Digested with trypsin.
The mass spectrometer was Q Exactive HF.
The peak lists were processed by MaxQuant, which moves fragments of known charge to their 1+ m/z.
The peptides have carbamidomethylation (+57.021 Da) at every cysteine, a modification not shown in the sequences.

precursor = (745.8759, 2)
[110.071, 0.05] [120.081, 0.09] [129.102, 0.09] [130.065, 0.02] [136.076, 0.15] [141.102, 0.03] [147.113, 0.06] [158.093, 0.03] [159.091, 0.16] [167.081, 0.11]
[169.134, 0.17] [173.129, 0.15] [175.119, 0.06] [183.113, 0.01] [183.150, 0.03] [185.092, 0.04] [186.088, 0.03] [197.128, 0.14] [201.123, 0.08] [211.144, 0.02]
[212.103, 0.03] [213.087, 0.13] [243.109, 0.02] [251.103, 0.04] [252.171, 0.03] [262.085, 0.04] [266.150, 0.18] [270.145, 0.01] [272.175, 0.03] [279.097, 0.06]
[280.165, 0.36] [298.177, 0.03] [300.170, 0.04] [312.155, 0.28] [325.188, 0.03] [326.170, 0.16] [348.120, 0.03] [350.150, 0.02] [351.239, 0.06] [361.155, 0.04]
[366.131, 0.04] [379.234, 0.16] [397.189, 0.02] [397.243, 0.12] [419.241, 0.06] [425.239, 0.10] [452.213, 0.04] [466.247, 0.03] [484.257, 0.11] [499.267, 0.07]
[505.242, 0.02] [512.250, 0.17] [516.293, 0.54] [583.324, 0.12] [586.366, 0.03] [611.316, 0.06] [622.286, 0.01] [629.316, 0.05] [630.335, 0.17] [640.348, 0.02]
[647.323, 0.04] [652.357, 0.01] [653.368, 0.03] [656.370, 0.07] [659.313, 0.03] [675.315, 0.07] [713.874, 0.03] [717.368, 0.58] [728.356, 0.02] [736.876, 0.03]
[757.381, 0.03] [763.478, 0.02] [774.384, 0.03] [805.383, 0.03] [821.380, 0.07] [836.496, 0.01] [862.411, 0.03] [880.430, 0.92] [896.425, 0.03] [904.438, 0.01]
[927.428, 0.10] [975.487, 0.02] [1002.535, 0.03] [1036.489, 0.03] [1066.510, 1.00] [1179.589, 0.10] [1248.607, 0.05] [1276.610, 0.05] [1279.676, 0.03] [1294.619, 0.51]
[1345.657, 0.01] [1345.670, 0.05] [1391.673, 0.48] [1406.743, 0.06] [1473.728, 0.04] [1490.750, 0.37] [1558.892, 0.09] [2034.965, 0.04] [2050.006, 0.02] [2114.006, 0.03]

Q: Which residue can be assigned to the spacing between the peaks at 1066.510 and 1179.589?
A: The difference is 113.079, which corresponds to leucine or isoleucine (L/I), residue mass 113.084.

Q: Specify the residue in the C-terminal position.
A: R, that is, arginine.

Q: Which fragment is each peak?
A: 175.119 y(1) +R, 419.241 y(3) +PF, 516.293 y(4) +P, 630.335 y(5) +N, 717.368 y(6) +S, 880.430 y(7) +Y, 1066.510 y(8) +W, 1179.589 y(9) +I, 1294.619 y(10) +S[Formyl], 1391.673 y(11) +P, 197.128 b(2) +VP, 312.155 b(3) +S[Formyl], 425.239 b(4) +I, 611.316 b(5) +W, 774.384 b(6) +Y, 158.093 y(1)-NH3, 499.267 y(4)-NH3, 1276.610 y(10)-H2O, 169.134 a(2), 397.243 a(4), 583.324 a(5), 736.876 parent-H2O 2+, 1490.750 parent, 185.092 PS[Formyl]-CO internal, 212.103 NP internal, 213.087 PS[Formyl] internal, 251.103 YS internal, 272.175 IW-CO internal, 300.170 IW internal, 326.170 PS[Formyl]I internal, 350.150 WY internal, 512.250 PS[Formyl]IW internal, 675.315 PS[Formyl]IWY internal, 120.081 imm F, 136.076 imm Y, 159.091 imm W

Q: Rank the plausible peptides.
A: {"VPS[Formyl]IWYSNPPFR": "fairly high"}

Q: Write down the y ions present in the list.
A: y1, y3, y4, y5, y6, y7, y8, y9, y10 and y11.

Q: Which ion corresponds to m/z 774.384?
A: Ion b(6) is the peak at m/z 774.384: the first 6 residues (VPSIWY), charge 1+.

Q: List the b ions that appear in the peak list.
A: b2, b3, b4, b5 and b6.

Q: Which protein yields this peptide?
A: Methylcrotonoyl-CoA carboxylase subunit alpha, mitochondrial (MCCA, Q42523), residues 530 to 541 (shared; other genes: 2).